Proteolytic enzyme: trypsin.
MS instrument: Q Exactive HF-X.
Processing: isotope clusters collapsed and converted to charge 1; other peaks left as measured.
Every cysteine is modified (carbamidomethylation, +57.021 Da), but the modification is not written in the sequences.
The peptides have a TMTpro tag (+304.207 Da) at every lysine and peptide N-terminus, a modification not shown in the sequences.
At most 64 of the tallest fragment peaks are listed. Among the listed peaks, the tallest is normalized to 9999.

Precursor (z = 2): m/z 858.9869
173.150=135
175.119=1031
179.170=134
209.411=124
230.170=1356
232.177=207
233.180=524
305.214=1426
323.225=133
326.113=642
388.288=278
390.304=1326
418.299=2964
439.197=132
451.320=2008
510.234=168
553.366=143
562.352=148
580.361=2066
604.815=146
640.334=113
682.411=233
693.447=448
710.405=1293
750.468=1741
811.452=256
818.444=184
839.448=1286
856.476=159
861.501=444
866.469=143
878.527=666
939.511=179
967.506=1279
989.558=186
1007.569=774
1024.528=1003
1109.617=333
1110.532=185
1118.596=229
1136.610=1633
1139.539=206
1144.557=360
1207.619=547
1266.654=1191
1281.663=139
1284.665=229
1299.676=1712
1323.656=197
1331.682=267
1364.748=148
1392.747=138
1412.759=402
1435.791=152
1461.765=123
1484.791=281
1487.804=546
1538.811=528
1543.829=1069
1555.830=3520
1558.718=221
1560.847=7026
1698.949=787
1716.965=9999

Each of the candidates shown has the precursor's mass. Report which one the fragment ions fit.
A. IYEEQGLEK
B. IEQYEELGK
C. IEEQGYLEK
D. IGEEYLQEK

A, sequence IYEEQGLEK. Matched ions (b and y): 14 for A, 6 for B, 7 for C and 5 for D.

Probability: 0.99
Ions assigned: 1716.97 parent, 418.30 b1, 580.36 y2, 451.32 y1, 750.47 y4, 1299.68 y8, 1136.61 y7, 305.21 whole tag, 390.30 a1, 710.41 b3, 839.45 b4, 967.51 b5, 1266.65 b8, 1024.53 b6, 1007.57 y6, 878.53 y5, 693.45 y3, 861.50 y5-NH3, 811.45 a4, 682.41 a3, 1118.60 y7-H2O, 989.56 y6-H2O, 939.51 a5, 562.35 y2-H2O, 553.37 a2, 1281.66 y8-H2O